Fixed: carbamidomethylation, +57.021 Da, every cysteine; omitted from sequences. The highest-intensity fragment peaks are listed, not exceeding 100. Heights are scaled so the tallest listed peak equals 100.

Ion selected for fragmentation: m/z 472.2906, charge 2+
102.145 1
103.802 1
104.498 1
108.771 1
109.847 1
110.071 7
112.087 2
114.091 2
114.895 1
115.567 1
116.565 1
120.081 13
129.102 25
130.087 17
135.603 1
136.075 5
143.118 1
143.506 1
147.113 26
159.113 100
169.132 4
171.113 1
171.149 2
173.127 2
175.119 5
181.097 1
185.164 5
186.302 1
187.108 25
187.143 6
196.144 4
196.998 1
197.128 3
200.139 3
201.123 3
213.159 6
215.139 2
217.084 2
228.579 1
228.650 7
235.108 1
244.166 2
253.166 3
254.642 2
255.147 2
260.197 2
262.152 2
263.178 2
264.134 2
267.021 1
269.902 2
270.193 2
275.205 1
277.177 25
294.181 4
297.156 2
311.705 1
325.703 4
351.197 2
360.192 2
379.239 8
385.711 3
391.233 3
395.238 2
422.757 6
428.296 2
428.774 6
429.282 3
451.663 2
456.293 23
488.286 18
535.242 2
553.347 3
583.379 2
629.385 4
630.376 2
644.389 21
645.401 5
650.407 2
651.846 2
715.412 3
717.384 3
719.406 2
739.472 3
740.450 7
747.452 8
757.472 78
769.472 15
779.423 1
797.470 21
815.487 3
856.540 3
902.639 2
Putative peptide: SVIRPPFK - 99%
Modified residues: none
Formula: C45H74N12O10
Calculated mass: 942.5651 Da
Matched intensity: 75%
Cleavages seen: 7 of 7
Source protein: Dynactin subunit 5 (DCTN5, Q9BTE1)
Protein positions: 67-74
Taxon: Homo sapiens
Measured neutral mass: 942.567 Da
Residues whose order the peaks leave open: none
Peak labels:
| m/z | ion |
|---|---|
| 147.113 | y1 |
| 294.181 | y2 |
| 391.233 | y3 |
| 488.286 | y4 |
| 644.389 | y5 |
| 757.472 | y6 |
| 379.239 | y6++ |
| 856.540 | y7 |
| 428.774 | y7++ |
| 187.108 | b2 |
| 456.293 | b4 |
| 228.650 | b4++ |
| 553.347 | b5 |
| 277.177 | b5++ |
| 325.703 | b6++ |
| 797.470 | b7 |
| 129.102 | y1-H2O |
| 130.087 | y1-NH3 |
| 740.450 | y6-NH3 |
| 159.113 | a2 |
| 428.296 | a4 |
| 769.472 | a7 |
| 185.164 | int VI-CO |
| 213.159 | int VI |
| 270.193 | int IR |
| 112.087 | imm R-NH3 |
| 120.081 | imm F |

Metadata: Organism of origin: Homo sapiens. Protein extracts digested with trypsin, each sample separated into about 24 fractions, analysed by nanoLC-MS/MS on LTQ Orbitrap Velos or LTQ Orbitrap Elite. Protease for the digest: trypsin. Fragmented by HCD.